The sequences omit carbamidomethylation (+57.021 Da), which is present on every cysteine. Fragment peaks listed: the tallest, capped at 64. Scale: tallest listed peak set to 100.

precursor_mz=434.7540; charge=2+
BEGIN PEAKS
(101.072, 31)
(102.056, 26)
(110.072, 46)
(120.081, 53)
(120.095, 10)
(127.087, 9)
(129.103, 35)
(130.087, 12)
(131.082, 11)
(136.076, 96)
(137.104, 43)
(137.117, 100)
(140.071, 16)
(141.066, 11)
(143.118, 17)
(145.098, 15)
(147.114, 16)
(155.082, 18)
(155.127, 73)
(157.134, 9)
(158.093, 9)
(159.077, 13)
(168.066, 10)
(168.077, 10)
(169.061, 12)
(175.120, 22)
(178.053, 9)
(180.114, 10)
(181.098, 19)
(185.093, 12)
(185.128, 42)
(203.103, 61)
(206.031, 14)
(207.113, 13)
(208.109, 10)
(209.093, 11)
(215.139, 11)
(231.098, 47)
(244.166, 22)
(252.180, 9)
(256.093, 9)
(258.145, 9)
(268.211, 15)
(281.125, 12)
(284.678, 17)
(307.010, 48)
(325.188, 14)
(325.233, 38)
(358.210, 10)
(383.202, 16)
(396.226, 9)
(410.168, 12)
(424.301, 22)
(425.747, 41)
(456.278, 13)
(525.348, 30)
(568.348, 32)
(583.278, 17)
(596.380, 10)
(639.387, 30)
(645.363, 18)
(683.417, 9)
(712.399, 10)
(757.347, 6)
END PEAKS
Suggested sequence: QGSATVGLK[Label:13C(6)15N(2)]
Confidence in the match: 0.99
PTMs: a heavy SILAC label on K9
Formula: C30[13C]6H65N9[15N]2O13
Monoisotopic mass: 867.4905 Da
Share of listed intensity explained: 30%
Cleavages seen: 7 of 8
Protein match: Proteasome subunit alpha type-1 (PSMA1, P25786)
Protein positions: 31-39
Interpreted peaks: y1 at 155.127, y2 at 268.211, y3 at 325.233, y4 at 424.301, y5 at 525.348, y6 at 596.380, y7 at 683.417, y1-18 at 137.117, b2-18 at 168.077, b2-17 at 169.061, b3-17 at 256.093, b7-18 at 583.278, a1 at 101.072, a2 at 158.093, parent-18^2+ at 425.747, int TVG at 258.145

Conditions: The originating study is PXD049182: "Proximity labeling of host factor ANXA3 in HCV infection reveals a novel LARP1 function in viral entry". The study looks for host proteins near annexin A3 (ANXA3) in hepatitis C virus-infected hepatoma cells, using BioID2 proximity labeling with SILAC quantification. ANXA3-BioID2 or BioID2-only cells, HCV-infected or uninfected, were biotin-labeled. The sample: organism: Homo sapiens; hepatitis C virus; strain: Huh7.5; material: cell lysate streptavidin pull-down; extract: biotinylated proteins, streptavidin enrichment, in-gel trypsin digest. The digest was prepared with trypsin. Spectra were acquired by HCD fragmentation; the instrument was Q Exactive.